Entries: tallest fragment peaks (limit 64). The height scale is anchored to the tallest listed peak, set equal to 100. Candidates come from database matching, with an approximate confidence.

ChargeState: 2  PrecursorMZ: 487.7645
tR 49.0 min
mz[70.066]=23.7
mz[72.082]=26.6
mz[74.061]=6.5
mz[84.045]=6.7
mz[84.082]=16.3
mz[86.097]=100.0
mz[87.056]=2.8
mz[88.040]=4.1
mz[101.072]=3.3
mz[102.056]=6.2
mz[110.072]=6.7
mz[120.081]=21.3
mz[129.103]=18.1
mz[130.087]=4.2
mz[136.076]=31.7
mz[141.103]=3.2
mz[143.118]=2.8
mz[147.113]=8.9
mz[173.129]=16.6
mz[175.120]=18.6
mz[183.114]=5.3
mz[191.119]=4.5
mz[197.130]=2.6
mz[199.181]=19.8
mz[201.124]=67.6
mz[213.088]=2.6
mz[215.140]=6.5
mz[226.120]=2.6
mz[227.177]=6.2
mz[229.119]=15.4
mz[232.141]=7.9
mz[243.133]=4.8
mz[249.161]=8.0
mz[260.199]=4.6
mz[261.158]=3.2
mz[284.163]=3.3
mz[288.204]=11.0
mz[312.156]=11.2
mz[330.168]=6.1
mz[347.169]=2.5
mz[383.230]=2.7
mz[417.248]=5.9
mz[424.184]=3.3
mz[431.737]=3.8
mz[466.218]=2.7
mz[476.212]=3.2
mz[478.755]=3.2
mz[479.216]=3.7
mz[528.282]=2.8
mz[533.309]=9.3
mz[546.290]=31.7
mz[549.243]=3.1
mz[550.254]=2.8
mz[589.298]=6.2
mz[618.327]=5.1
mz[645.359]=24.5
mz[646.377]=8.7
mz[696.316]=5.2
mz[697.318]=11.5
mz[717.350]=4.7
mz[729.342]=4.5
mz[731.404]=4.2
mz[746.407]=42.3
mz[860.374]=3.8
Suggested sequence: DLTVEELR (prob. 99%)
Modified residues: none
Bond coverage: 6 of 7
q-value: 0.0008
Protein match: Ubiquitin-conjugating enzyme E2 variant 3 (UEVLD, Q8IX04)
Species: Homo sapiens
Neutral mass: 973.514 Da
Order taken from the database: D1-L2
Identified fragments:
72.082  imm V
74.061  imm T
84.045  imm E-H2O
86.097  imm L/I
88.040  a(1)
102.056  imm E
175.120  y(1)
197.130  internal-LT-H2O
201.124  a(2)
215.140  internal-LT
229.119  b(2)
243.133  internal-EL
288.204  y(2)
312.156  b(3)-H2O
330.168  b(3)
417.248  y(3)
478.755  parent-H2O^2+
528.282  y(4)-H2O
546.290  y(4)
645.359  y(5)
746.407  y(6)

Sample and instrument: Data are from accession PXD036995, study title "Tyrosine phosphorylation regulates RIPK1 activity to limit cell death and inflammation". The analysed material came from Homo sapiens. Sample details: strain: HEK293T; material: cells; genotype: overexpression of Flag-tagged human RIPK1; treatment: anti-Flag pull-down of Flag-RIPK1; extract: anti-Flag immunoprecipitate, in-gel tryptic digest. Digestion was done with trypsin. Instrument = Orbitrap Fusion; fragmentation = HCD.